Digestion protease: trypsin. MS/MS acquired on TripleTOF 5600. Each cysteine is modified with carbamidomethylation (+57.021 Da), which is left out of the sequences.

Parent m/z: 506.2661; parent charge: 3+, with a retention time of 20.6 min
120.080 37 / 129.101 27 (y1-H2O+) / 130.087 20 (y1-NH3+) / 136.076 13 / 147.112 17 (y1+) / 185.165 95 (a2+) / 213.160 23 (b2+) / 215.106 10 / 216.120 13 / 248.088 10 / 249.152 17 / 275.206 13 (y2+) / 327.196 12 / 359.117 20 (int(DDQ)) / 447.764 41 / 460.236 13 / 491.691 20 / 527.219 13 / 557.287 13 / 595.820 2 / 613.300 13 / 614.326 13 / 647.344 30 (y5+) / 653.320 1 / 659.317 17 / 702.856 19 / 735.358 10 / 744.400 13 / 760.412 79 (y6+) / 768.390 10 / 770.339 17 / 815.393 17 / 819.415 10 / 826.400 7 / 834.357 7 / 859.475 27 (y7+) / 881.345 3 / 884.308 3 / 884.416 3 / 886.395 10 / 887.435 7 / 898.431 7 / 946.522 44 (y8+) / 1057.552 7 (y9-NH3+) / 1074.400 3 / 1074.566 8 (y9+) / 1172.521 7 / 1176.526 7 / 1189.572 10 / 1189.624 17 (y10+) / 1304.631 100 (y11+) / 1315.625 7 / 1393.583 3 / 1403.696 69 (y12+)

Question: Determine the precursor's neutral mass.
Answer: That works out to 1515.776 Da: (m/z − 1.00728) × 3.

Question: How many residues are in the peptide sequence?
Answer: Length: 13 residues.

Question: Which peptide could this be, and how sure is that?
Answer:
  IVDDQSVLQDEKK (prob. 99%)

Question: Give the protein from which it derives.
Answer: fructokinase (E5676_scaffold266G00960, A0A5D3DLT4), residues 280 to 292.

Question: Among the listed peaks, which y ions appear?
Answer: y1, y2, y5, y6, y7, y8, y9, y10, y11 and y12.

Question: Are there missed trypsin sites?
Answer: Cleavage was missed after K12, for a total of 1.